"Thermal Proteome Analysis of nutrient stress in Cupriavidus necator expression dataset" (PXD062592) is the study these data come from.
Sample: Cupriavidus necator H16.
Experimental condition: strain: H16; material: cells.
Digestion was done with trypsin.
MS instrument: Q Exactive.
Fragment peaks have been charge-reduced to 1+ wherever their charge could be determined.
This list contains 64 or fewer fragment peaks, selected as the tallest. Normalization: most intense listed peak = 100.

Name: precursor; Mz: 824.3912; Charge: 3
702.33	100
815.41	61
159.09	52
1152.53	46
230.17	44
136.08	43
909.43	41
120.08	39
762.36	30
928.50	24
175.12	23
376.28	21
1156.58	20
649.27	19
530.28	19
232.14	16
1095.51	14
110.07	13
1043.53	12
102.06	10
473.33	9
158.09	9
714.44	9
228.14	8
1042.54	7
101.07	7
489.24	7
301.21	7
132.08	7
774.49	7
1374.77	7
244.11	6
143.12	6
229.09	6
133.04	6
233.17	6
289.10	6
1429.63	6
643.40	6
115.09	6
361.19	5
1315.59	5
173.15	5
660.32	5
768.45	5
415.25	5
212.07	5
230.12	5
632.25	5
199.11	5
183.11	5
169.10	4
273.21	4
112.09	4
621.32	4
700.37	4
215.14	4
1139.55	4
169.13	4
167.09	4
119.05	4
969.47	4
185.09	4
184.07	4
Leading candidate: [TMT6plex]-ANDGDLLNNYGWFLC[Carbamidomethyl]QEGR (firm, 99%)
PTMs: a TMT 6/10/11-plex tag on the N-terminus and carbamidomethylation on C15
Mass error: -0.8 ppm
Explained intensity: 80%
From protein: Type IV pilus biogenesis protein PilF (pilF, Q0K960)
Organism: Cupriavidus necator
Residues the ladder does not order: G4-D5
What each peak is: b5 702.33; b6 815.41; W immonium 159.09; y9 1152.53; intact tag 230.17; Y immonium 136.08; y7 909.43; F immonium 120.08; y6 762.36; b7 928.50; y1 175.12; b9 1156.58; y5 649.27; b3 530.28; y2 232.14; y8 1095.51; E immonium 102.06; y1-NH3 158.09; internal LN 228.14; b8 1042.54; Q immonium 101.07; y4 489.24; b1 301.21; internal GW 244.11; internal NN 229.09; C(cam) immonium 133.04; internal C[Carbamidomethyl]Q 289.10; y11 1429.63; y3 361.19; y10 1315.59; b2 415.25; y5-NH3 632.25; a1 273.21; R-NH3 immonium 112.09; b9-NH3 1139.55